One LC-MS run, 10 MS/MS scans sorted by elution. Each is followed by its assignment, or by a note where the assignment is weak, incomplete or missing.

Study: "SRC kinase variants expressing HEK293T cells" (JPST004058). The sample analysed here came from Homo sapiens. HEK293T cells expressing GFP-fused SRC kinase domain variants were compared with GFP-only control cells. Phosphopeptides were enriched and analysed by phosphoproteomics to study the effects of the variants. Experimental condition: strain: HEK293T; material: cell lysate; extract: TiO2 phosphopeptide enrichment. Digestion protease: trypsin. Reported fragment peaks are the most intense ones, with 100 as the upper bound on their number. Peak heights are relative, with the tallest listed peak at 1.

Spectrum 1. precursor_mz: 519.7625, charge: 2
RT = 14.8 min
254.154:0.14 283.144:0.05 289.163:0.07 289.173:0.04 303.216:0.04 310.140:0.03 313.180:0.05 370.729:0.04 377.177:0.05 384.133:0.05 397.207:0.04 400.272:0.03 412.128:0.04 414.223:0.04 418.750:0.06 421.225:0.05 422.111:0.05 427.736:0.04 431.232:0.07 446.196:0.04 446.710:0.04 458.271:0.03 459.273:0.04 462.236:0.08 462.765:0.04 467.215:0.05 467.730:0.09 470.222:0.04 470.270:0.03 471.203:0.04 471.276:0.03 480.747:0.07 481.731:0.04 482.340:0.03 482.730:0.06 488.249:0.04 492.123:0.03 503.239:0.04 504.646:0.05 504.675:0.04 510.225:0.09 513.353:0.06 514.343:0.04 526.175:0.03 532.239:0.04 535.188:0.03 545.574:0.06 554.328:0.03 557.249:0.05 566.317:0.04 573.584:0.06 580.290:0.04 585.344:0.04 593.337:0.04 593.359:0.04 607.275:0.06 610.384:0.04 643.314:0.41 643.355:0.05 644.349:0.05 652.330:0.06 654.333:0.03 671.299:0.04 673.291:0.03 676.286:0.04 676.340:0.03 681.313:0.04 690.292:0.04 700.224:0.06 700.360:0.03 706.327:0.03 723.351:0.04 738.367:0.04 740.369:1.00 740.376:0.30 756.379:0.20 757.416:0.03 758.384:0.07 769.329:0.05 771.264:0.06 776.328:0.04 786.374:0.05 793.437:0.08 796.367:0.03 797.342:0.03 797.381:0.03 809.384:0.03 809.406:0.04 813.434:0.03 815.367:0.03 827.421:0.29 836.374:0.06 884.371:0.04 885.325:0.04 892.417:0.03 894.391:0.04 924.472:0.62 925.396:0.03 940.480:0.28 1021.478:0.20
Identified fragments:
- y2 +RK, 303.216
- y3 +P, 400.272
- y4 +I, 513.353
- y5 +Y(+79.97), 756.379
- y6 +A, 827.421
- y7 +P, 924.472
- b3 +NPA, 283.144
- b4 +Y(+79.97), 526.175
- b7 +IPR, 892.417
- b7 2+, 446.710
Best hit: NPAY(+79.97)IPRK
Certainty: firm
Alternative assignments: none close
Error: +4.3 ppm
Matched intensity: 19%
Bond coverage: 7 of 7
Stretches of unproven order: none

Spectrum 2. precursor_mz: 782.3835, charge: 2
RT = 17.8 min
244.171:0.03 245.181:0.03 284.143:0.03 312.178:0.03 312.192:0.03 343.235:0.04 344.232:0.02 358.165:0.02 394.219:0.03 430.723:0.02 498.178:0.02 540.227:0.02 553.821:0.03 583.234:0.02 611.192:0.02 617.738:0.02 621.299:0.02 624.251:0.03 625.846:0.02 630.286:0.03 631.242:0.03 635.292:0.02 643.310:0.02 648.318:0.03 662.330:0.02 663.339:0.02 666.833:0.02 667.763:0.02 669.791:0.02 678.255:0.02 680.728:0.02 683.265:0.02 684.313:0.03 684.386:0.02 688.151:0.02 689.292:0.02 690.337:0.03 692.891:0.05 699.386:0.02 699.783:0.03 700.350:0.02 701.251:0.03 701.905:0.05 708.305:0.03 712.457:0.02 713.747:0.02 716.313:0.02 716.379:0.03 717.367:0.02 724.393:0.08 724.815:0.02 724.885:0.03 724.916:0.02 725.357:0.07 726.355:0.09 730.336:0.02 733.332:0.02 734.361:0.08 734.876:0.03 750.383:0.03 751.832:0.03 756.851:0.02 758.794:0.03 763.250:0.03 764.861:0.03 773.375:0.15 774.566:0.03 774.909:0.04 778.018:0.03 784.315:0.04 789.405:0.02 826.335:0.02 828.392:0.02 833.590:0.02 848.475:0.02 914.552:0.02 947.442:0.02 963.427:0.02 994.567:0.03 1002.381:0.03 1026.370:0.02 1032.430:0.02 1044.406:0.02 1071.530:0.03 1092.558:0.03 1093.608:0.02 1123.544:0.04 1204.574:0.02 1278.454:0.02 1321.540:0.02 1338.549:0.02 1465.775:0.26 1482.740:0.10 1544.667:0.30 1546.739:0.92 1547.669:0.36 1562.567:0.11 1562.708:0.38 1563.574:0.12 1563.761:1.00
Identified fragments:
- y3 +PVK, 343.235
- y7, 848.475
- y9 +PM(+15.99), 1092.558
- b6, 716.313
- y9-H3PO4, 994.567
- y11-H3PO4 2+, 625.846
- b10-H3PO4, 1123.544
- p-CH4SO 2+, 750.383
- p-H2O 2+, 773.375
- p, 1563.761
Best hit: QSQQPM(+15.99)KPIS(+79.97)PVK
Certainty: good
Alternative assignments: none close
Error: -0.2 ppm
Matched intensity: 22%
Bond coverage: 3 of 12
Stretches of unproven order: Q1-Q4, P5-M6, K7-S10, P11-K13

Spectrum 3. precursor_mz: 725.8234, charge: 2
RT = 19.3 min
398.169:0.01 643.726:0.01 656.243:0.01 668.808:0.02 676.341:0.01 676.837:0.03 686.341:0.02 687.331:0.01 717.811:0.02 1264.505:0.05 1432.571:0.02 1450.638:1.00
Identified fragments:
- y4, 687.331
- p-H3PO4 2+, 676.837
- p, 1450.638
Best hit: DKFEEDRIY(+79.97)R
Certainty: tentative
Alternative assignments: none close

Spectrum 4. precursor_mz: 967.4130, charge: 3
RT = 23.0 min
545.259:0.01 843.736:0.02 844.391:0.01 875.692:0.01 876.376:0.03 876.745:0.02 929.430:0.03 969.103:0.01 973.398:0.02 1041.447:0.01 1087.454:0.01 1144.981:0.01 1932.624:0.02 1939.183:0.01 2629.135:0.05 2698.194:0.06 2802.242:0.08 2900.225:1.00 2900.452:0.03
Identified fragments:
- y5, 545.259
- y19 2+, 1087.454
- y23 3+, 876.376
- y24 +A, 2698.194
- p, 2900.225
Best hit: DSAPELNVS(+79.97)SSETEEDKEEAKPDGEK
Certainty: speculative
Alternative assignments: DSAPELNVSSS(+79.97)ETEEDKEEAKPDGEK [speculative]; DSAPELNVSS(+79.97)SETEEDKEEAKPDGEK [speculative]; DSAPELNVSSSET(+79.97)EEDKEEAKPDGEK [speculative]
Same sequence; the site is what is uncertain.

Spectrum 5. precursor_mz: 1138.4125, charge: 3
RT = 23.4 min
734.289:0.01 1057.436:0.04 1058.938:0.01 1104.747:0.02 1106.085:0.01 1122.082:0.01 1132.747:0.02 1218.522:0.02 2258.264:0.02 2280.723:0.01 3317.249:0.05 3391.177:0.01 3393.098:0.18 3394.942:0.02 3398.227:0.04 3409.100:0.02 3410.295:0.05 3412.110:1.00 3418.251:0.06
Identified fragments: none
Best hit: no reliable match

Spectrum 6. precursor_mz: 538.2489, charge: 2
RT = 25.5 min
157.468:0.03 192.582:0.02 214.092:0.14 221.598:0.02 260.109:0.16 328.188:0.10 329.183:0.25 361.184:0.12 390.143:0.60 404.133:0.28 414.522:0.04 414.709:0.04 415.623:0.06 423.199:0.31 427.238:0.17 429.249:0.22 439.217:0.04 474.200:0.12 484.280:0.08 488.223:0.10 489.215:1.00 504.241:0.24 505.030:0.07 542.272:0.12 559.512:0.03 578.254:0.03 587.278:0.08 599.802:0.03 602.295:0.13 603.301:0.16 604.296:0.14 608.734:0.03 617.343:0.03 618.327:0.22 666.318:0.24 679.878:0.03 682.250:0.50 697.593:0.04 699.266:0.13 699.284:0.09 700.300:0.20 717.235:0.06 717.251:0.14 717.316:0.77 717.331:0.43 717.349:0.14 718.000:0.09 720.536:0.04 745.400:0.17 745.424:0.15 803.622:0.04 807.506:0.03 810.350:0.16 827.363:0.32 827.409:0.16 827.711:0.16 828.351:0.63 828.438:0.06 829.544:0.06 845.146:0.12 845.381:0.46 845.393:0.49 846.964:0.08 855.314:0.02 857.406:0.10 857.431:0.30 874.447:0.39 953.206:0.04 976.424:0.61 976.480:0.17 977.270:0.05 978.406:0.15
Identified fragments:
- y2 +Y(+79.97)K, 390.143
- y3 +V, 489.215
- y4 +I, 602.295
- y5 +D, 717.316
- y6 +Q, 845.381
- y6 2+, 423.199
- y7 +M, 976.424
- b4, 474.200
- b5 +I, 587.278
- y5-NH3, 700.300
- y6-H2O, 827.363
- y6-NH3, 828.351
- int(DIV), 328.188
Best hit: VMQDIVY(+79.97)K
Certainty: firm
Alternative assignments: none close
Error: +1.1 ppm
Matched intensity: 41%
Bond coverage: 6 of 7
Stretches of unproven order: Y7-K8

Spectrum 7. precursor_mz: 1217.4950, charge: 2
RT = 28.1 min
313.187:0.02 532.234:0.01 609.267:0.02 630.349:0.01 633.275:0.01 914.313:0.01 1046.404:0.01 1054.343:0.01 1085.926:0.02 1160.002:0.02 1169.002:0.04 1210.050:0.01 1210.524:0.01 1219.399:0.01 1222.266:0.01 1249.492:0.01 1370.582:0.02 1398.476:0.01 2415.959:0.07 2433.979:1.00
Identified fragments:
- y5, 609.267
- y12, 1370.582
- y3-H3PO4, 313.187
- b5-H3PO4, 532.234
- b9-H2O, 1046.404
- p, 2433.979
Best hit: YTPTS(+79.97)PSYSPSSPEYTPTS(+79.97)PK
Certainty: speculative
Alternative assignments: YT(+79.97)PTSPSYSPSSPEYTPTS(+79.97)PK [speculative]; YTPTSPSY(+79.97)SPSSPEYTPTS(+79.97)PK [speculative]
Same sequence; the site is what is uncertain.

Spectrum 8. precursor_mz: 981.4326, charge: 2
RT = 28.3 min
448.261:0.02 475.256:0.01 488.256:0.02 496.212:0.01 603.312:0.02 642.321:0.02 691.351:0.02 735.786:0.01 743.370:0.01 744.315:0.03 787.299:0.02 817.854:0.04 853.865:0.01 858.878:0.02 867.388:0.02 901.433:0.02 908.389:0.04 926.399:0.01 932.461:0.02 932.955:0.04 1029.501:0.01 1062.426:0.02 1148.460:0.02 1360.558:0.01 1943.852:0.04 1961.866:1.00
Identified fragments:
- y5, 642.321
- y6 +T, 743.370
- y8 +SA, 901.433
- y9 +Q, 1029.501
- y12 2+ +QSY(+79.97), 744.315
- y13 2+ +F, 817.854
- y14 2+ +V, 867.388
- b4, 475.256
- b5 +Q, 603.312
- b9, 1148.460
- b15 2+, 908.389
- y12-NH3 2+, 735.786
- y14-NH3 2+, 858.878
- p-H3PO4 2+, 932.461
- p, 1961.866
Best hit: LDVFQSY(+79.97)QSATHEQTK
Certainty: fair
Alternative assignments: LDVFQS(+79.97)YQSATHEQTK [speculative]
Same sequence; the site is what is uncertain.

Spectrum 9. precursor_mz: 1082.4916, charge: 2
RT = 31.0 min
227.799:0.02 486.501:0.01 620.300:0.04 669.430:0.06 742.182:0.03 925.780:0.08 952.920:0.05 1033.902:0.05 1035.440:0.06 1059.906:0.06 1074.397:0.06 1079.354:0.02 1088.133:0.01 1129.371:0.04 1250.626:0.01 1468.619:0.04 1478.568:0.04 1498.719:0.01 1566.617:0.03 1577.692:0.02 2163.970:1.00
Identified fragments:
- y6, 669.430
- b9, 1129.371
- b14, 1566.617
- b14-H3PO4, 1468.619
- p, 2163.970
Best hit: RESESES(+79.97)DETPPAAPQLIK
Certainty: speculative
Alternative assignments: RESES(+79.97)ESDETPPAAPQLIK [speculative]; RES(+79.97)ESESDETPPAAPQLIK [speculative]
Same sequence; the site is what is uncertain.

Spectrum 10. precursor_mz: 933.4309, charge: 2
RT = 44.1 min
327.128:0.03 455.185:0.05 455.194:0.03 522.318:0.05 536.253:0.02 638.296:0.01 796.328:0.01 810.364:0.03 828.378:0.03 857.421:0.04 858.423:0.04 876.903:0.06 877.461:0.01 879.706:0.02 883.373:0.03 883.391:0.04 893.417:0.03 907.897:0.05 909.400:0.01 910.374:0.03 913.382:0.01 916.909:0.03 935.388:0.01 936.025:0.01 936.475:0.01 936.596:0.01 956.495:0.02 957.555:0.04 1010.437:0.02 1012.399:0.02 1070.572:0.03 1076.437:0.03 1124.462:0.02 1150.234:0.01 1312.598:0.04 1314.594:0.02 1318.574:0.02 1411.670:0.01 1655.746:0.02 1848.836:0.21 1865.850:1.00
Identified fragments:
- y7, 857.421
- y8 +V, 956.495
- y10 +Y(+79.97)L, 1312.598
- y11 +V, 1411.670
- b3 +NPD, 327.128
- b4 +Q, 455.185
- b7 +VY(+79.97)L, 910.374
- b9 +VD, 1124.462
- b5-H2O, 536.253
- p, 1865.850
- y7 M+1, 858.423
Best hit: NPDQVY(+79.97)LVDYGLAYR
Certainty: good
Alternative assignments: none close
Error: +4.1 ppm
Matched intensity: 59%
Bond coverage: 6 of 14
Stretches of unproven order: N1-D3, Y6-L7, Y10-R15